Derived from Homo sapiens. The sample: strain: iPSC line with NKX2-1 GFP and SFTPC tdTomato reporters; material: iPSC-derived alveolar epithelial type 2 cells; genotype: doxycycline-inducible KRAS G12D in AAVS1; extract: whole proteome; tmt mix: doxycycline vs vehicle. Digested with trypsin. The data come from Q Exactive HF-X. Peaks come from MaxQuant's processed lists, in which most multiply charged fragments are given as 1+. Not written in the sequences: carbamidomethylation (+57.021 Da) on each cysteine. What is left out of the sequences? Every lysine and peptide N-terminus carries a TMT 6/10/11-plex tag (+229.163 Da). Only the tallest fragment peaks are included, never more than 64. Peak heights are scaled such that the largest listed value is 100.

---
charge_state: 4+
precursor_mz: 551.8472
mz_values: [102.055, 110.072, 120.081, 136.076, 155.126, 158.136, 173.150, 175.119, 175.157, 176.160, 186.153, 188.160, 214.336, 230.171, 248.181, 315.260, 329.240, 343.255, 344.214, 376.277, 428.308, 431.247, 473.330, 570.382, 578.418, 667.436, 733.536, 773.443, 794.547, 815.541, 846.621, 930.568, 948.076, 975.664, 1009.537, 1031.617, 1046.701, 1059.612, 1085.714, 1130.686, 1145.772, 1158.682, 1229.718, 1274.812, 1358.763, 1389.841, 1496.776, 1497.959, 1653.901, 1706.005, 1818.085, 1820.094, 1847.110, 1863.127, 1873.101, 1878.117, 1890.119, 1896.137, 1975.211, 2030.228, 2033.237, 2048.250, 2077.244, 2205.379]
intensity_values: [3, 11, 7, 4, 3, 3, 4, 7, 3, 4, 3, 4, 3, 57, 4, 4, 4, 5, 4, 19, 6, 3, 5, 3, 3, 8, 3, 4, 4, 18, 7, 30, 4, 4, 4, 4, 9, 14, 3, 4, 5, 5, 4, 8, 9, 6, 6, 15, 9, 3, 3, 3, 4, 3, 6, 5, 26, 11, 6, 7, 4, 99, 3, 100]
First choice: LKDDEVAQ(deam)LKK
Match confidence: 0.99
Other contenders: -
Elemental formula: C88[13C]16H178N18[15N]4O28 | Calculated monoisotopic mass: 2203.3599 Da | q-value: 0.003 | Source protein: L-lactate dehydrogenase B chain (LDHB, P07195) | Stretches of unproven order: K2-D3
Fragment ions:
  376.277 y1 +K
  733.536 y2 +K
  846.621 y3 +L
  975.664 y4 +Q(deam)
  1046.701 y5 +A
  1145.772 y6 +V
  1274.812 y7 +E
  1389.841 y8 +D
  343.255 b1 +L
  815.541 b3 +KD
  930.568 b4 +D
  1059.612 b5 +E
  1158.682 b6 +V
  1229.718 b7 +A
  1358.763 b8 +Q(deam)
  315.260 a1
  1031.617 a5
  1130.686 a6
  102.055 E immonium
  230.171 intact tag